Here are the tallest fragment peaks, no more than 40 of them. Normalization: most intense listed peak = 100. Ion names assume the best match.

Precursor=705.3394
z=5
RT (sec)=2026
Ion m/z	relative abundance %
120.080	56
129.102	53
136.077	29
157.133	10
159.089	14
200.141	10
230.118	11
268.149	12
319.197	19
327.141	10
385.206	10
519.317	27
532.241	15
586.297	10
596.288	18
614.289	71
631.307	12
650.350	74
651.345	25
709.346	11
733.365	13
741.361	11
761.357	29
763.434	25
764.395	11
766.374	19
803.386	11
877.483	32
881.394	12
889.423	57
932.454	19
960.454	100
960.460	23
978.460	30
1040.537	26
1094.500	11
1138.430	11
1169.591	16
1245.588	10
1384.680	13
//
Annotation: y3 (319.197), y5 (519.317), y6 (650.350), y7 (763.434), y8 (877.483), y9 (1040.537), y10 (1169.591), y13 (1384.680), b6 (614.289), b7 (761.357), b8 (889.423), b9 (960.454), b12 (1245.588), y1-H2O (129.102), y2-H2O (200.141), b6-H2O (596.288), b18-H2O^2 (932.454), a6 (586.297), a7 (733.365), internal TQ (230.118), imm F (120.080), imm Y (136.077), y6 13C (651.345)
Peptide: RPGDTSFQAPSTYTVTATQEGGTEYNIMTVTAK
Estimated probability: 0.90
Chemical formula: C151H236N40O55S | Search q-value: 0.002 | Species: Ornithodoros moubata | Measured neutral mass: 3521.661 Da | Residues the ladder does not order: R1-S6, P10-T12, Y13-E20, G21-T23, T29-V30, T31-K33

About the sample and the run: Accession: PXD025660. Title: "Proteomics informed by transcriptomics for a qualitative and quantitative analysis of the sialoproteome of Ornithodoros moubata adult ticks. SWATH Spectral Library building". The analysed material came from Ornithodoros moubata. Sample details: material: saliva; time: adult, newly moulted, 4 months old; treatment: pilocarpine-stimulated salivation. The protease here was trypsin. Mass spectrometer used: TripleTOF 6600.